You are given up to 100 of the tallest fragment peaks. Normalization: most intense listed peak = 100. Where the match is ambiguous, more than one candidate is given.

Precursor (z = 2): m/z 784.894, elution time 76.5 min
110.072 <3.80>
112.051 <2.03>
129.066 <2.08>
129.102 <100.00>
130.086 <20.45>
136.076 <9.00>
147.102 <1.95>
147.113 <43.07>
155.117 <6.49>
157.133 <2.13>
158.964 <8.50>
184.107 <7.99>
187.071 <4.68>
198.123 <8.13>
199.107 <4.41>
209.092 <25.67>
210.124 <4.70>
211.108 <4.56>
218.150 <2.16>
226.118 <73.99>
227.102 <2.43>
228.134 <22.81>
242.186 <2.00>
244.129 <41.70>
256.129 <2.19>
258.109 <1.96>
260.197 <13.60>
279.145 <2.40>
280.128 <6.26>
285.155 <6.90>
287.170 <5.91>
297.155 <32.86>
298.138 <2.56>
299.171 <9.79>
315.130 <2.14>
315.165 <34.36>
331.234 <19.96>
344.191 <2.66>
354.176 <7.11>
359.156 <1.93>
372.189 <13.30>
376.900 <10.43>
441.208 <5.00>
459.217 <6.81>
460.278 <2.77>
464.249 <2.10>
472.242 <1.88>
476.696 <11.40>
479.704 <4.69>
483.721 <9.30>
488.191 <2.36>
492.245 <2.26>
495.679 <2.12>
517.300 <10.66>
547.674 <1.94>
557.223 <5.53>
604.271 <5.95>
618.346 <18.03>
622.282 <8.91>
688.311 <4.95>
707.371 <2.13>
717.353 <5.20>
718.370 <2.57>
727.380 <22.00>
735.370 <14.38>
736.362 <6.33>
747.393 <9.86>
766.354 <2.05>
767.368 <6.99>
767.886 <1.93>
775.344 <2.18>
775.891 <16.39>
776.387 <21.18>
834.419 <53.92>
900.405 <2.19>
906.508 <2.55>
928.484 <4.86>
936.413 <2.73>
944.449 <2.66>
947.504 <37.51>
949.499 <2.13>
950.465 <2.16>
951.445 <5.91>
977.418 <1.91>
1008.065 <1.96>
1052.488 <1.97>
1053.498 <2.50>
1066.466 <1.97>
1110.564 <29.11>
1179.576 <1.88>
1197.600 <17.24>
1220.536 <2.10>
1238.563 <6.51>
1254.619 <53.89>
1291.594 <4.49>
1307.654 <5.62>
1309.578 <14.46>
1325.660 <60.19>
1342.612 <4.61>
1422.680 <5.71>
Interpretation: DKAGSYLSETGEAIK [secure]
Mods: none
Formula: C67H109N17O26
Intensity explained: 79%
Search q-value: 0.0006
Neutral mass: 1567.773 Da
Residues whose order the peaks leave open: none
Peak assignments: AG internal 129.066; y1-18 129.102; y1-17 130.086; imm(Y) 136.076; y1 147.113; GE internal 187.071; b2-18 226.118; b2-17 227.102; y2-18 242.186; b2 244.129; GEA internal 258.109; y2 260.197; a3 287.170; b3-18 297.155; b3-17 298.138; b3 315.165; y3 331.234; a4 344.191; b4-18 354.176; TGEA internal 359.156; b4 372.189; b5-18 441.208; b5 459.217; y4 460.278; y5 517.300; b6-18 604.271; y6 618.346; b6 622.282; a7 707.371; b7-18 717.353; y14-18^2 718.370; y14^2 727.380; b7 735.370; y7 747.393; precursor-18^2 775.891; precursor-17^2 776.387; y8 834.419; y9 947.504; b9 951.445; b10 1052.488; b10 13C 1053.498; y10 1110.564; y11-18 1179.576; y11 1197.600; b12-18 1220.536; b12 1238.563; y12 1254.619; b13-18 1291.594; y13-18 1307.654; b13 1309.578; y13 1325.660; b14 1422.680

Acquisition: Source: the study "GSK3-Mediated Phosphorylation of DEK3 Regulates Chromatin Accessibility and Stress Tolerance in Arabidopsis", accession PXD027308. Taxon: Arabidopsis thaliana. Conditions of this sample: material: seedling nuclei; time: 10 days old; genotype: DEK3 T313D-GFP (phospho-mimic); treatment: GFP immunoprecipitation; extract: anti-GFP pull-down of cross-linked nuclear extract. Protein digestion was performed with trypsin. Instrument and fragmentation method: Q Exactive, HCD.